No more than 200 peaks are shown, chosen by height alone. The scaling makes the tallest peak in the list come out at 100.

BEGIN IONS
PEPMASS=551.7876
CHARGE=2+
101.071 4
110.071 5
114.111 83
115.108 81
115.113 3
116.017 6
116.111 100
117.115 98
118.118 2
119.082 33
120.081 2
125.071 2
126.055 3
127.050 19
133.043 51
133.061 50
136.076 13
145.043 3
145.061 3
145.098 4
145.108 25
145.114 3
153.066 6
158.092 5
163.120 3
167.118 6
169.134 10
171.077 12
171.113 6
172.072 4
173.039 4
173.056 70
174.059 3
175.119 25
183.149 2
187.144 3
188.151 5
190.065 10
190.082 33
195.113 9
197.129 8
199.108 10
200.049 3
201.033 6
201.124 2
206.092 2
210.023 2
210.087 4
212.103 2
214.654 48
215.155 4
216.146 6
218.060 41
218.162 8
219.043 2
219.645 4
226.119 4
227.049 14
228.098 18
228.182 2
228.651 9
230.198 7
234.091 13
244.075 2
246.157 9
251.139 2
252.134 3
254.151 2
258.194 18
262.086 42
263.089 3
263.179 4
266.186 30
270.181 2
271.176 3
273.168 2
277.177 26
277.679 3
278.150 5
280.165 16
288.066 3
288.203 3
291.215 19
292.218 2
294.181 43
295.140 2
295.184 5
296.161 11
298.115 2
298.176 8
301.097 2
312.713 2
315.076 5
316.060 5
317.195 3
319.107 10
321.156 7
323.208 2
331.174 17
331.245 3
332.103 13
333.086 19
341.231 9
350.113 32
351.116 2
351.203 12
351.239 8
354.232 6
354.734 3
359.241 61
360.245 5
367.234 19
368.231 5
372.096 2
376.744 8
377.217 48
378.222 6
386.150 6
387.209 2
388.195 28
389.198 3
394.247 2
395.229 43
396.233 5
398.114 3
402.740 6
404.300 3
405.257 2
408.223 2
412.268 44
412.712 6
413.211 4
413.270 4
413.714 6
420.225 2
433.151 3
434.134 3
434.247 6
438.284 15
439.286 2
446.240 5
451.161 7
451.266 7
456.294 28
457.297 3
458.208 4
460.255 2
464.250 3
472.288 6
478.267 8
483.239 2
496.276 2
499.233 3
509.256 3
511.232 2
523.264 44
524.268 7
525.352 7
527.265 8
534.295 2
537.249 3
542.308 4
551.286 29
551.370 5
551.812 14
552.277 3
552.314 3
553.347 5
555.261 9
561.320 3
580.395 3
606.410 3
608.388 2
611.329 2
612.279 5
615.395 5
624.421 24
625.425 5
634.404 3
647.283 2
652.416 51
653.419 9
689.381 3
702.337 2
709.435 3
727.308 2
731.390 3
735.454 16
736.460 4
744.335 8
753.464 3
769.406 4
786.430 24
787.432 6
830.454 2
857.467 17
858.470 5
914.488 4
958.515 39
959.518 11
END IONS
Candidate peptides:
#1 [iTRAQ4plex]-ITPPVTC[Carbamidomethyl]GN (0.99)
Modified residues: an iTRAQ 4-plex tag on the N-terminus and carbamidomethylation on C7; Intensity explained: 49%; Bond coverage: 7 of 8; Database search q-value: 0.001; Protein match: Acrosin (Acr, P23578); Location: 149-157; Neutral mass: 1101.561 Da; Peptide ends: one end was not made by the enzyme; Order not fixed by the main ion series: P4-V5
Annotated peaks: 133.061 -> y1 | 190.082 -> y2 | 350.113 -> y3 | 451.161 -> y4 | 647.283 -> y6 | 744.335 -> y7 | 258.194 -> b1 | 359.241 -> b2 | 456.294 -> b3 | 652.416 -> b5 | 753.464 -> b6 | 172.072 -> y2-H2O | 173.056 -> y2-NH3 | 332.103 -> y3-H2O | 333.086 -> y3-NH3 | 433.151 -> y4-H2O | 434.134 -> y4-NH3 | 727.308 -> y7-NH3 | 341.231 -> b2-H2O | 438.284 -> b3-H2O | 634.404 -> b5-H2O | 735.454 -> b6-H2O | 230.198 -> a1 | 331.245 -> a2 | 624.421 -> a5 | 278.150 -> internal-TPP-H2O | 280.165 -> internal-PVT-H2O | 294.181 -> internal-PPV | 296.161 -> internal-TPP | 298.176 -> internal-PVT | 301.097 -> internal-TC[Carbamidomethyl]G-H2O | 319.107 -> internal-TC[Carbamidomethyl]G | 395.229 -> internal-TPPV | 458.208 -> internal-PVTC[Carbamidomethyl] | 555.261 -> internal-PPVTC[Carbamidomethyl] | 612.279 -> internal-PPVTC[Carbamidomethyl]G | 133.043 -> immonium C(cam) | 145.108 -> tag ion | 114.111 -> reporter ion | 115.108 -> reporter ion | 115.113 -> reporter ion | 116.111 -> reporter ion | 117.115 -> reporter ion | 118.118 -> reporter ion isotope | 174.059 -> y2-NH3 isotope | 295.184 -> internal-PPV isotope | 351.116 -> y3 isotope | 360.245 -> b2 isotope | 396.233 -> internal-TPPV isotope | 439.286 -> b3-H2O isotope | 457.297 -> b3 isotope | 625.425 -> a5 isotope | 653.419 -> b5 isotope | 736.460 -> b6-H2O isotope

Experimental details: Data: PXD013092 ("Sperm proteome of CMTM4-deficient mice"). organism=Mus musculus. Recorded for this sample: material: sperm; itraq mix: Cmtm4 knockout and wild type. Digestion enzyme: trypsin. The data come from Q Exactive.